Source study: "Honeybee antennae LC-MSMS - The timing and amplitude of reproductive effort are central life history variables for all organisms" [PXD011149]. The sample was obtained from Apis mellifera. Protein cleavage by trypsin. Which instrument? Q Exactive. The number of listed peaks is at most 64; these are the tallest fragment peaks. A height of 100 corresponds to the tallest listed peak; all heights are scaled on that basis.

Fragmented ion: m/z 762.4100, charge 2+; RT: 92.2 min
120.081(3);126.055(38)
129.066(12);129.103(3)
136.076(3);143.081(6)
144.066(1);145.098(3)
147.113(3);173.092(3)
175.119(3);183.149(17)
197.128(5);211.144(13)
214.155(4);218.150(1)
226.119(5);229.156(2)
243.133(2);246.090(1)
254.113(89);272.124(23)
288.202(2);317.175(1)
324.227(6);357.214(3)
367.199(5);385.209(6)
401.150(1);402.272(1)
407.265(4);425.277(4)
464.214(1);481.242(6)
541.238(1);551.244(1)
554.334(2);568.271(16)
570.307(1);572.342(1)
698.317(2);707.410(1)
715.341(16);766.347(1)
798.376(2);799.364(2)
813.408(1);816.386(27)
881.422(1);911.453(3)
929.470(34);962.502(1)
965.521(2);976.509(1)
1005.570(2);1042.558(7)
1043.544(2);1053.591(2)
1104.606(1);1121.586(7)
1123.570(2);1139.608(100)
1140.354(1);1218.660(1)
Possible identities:
* [Acetyl]-TQIPILTFSNGYK (prob. 99%)
Elemental formula: C71H110N16O21 | Error: +1.5 ppm | Explained intensity: 78% | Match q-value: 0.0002 | Organism: Apis mellifera | Residues the ladder does not order: G11-Y12
What each peak is: 147.11 (y1); 367.20 (y3); 481.24 (y4); 568.27 (y5); 715.34 (y6); 816.39 (y7); 929.47 (y8); 1042.56 (y9); 1139.61 (y10); 570.31 (y10 2+); 144.07 (b1); 272.12 (b2); 385.21 (b3); 129.10 (y1-H2O); 464.21 (y4-NH3); 551.24 (y5-NH3); 698.32 (y6-NH3); 798.38 (y7-H2O); 799.36 (y7-NH3); 911.45 (y8-H2O); 1121.59 (y10-H2O); 254.11 (b2-H2O); 357.21 (a3); 183.15 (internal IP-CO); 211.14 (internal IP); 324.23 (internal IPI); 425.28 (internal PILT); 572.34 (internal PILTF); 120.08 (immonium F); 136.08 (immonium Y)